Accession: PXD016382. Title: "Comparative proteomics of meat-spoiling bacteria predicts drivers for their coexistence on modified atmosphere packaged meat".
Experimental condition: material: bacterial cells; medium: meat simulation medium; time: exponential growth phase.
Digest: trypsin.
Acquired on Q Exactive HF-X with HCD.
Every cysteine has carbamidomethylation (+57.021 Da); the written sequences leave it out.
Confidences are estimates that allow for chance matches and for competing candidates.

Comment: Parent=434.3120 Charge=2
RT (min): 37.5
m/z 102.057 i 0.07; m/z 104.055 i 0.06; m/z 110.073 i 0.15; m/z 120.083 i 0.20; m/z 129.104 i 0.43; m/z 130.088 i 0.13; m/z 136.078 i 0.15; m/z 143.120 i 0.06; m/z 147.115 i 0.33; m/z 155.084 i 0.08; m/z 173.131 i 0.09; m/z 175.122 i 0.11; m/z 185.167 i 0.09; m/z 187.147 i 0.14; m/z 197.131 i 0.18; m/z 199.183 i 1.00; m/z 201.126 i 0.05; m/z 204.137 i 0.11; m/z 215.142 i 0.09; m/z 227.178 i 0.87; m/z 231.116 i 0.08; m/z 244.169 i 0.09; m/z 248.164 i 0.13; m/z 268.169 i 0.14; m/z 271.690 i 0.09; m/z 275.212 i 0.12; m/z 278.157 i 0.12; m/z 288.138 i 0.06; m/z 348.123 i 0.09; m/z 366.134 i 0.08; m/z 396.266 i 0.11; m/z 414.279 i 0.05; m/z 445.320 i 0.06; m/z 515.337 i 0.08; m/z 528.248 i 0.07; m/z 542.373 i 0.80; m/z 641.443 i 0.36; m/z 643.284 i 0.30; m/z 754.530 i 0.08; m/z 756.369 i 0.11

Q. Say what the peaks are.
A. 147.115: y1 +K; 275.212: y2 +K; 445.320: y4 +GI; 542.373: y5 +P; 271.690: y5++; 641.443: y6 +V; 754.530: y7 +L; 227.178: b2 +LL; 129.104: y1-H2O; 130.088: y1-NH3; 199.183: a2; 155.084: int. PG; 197.131: int. VP; 268.169: int. PGI; 396.266: int. PGIK

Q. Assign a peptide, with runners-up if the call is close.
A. LLVPGIKK, probability 0.99

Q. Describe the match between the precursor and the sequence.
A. Error in ppm: +16.3 (calculated m/z 434.3049).